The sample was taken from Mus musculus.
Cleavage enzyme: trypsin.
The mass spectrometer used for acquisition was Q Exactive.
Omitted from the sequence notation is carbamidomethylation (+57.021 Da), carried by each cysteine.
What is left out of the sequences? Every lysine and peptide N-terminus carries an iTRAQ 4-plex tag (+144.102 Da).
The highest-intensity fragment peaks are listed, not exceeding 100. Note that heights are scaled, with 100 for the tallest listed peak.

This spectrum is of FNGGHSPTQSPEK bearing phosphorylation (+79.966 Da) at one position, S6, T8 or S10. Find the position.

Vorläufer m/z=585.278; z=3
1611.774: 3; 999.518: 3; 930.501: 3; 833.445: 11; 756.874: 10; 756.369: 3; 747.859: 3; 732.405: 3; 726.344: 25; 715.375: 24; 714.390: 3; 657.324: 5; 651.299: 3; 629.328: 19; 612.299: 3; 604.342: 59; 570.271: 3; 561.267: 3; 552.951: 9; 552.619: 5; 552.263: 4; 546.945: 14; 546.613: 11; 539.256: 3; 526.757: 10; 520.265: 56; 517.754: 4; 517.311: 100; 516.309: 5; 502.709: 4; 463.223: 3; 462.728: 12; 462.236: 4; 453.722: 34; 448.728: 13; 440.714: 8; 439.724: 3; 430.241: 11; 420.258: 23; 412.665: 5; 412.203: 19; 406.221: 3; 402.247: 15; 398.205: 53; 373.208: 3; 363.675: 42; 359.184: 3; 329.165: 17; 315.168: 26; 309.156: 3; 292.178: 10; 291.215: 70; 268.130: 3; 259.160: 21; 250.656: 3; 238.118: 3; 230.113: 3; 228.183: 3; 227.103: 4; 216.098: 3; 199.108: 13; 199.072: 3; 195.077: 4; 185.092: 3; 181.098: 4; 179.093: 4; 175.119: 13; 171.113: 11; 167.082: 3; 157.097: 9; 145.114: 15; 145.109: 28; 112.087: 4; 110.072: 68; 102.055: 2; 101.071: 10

The peptide is FNGGHS(+79.97)PTQSPEK, with the modification on S6. Fits S6, not T8: b6(2+) at 412.665, y6 at 833.445 and y7 at 930.501. Take b6(2+) at 412.665, y4 at 604.342 and y6 at 833.445: this evidence fits S6 and not S10.

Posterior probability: 0.99
Marked peaks: 101.071 -> imm. Q | 102.055 -> imm. E | 110.072 -> imm. H | 145.109 -> intact tag | 157.097 -> SP-CO internal | 167.082 -> SP-H2O internal | 171.113 -> PT-CO internal | 181.098 -> PT-H2O internal | 185.092 -> SP internal | 199.108 -> PT internal | 216.098 -> QS internal | 227.103 -> PE internal | 230.113 -> TQ internal | 259.160 -> y3(2+) | 291.215 -> y1 | 292.178 -> b1 | 329.165 -> b5(2+) | 363.675 -> b6-H3PO4(2+) | 402.247 -> y2-H2O | 406.221 -> b2 | 412.203 -> b7-H3PO4(2+) | 412.665 -> b6(2+) | 420.258 -> y2 | 462.728 -> b8-H3PO4(2+) | 502.709 -> b8-H2O(2+) | 517.311 -> y3 | 520.265 -> b4 | 526.757 -> b9-H3PO4(2+) | 552.619 -> precursor-H3PO4(3+) | 570.271 -> b10-H3PO4(2+) | 604.342 -> y4 | 629.328 -> a5 | 657.324 -> b5 | 714.390 -> y5-H2O | 715.375 -> y5-NH3 | 726.344 -> b6-H3PO4 | 732.405 -> y5 | 833.445 -> y6 | 930.501 -> y7 | 999.518 -> y8-H3PO4